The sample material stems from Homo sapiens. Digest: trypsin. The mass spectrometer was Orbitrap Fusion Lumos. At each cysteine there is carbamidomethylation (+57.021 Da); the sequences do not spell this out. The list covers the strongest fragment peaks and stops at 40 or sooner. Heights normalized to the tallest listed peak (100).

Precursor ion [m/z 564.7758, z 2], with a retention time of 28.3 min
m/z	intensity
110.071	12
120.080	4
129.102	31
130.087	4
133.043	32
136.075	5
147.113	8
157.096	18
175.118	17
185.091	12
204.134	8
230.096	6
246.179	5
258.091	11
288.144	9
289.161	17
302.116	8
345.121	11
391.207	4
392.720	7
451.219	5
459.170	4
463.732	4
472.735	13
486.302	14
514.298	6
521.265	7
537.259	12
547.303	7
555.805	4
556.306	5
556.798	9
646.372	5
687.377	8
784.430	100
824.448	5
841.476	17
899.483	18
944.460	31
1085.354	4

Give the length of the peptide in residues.
10 residues.

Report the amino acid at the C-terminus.
The residue is arginine (R).

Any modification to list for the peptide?
No.

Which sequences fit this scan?
SPCPSNPITR (0.99)

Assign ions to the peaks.
133.043 -> immonium C(cam), 157.096 -> a2, 175.118 -> y1, 185.091 -> b2, 230.096 -> PC-CO internal, 258.091 -> PC internal, 345.121 -> b3, 392.720 -> y7(2+), 463.732 -> y8-H2O(2+), 472.735 -> y8(2+), 486.302 -> y4, 521.265 -> y9(2+), 687.377 -> y6, 784.430 -> y7, 944.460 -> y8

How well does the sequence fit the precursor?
The error is -2.0 ppm relative to the theoretical m/z of 564.7769.

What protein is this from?
Hydroxyacid-oxoacid transhydrogenase, mitochondrial (ADHFE1, Q8IWW8), residues 260 to 269.

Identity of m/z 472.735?
The peak at m/z 472.735 is assigned to y8(2+), which represents the last 8 residues (CPSNPITR), charge 2+.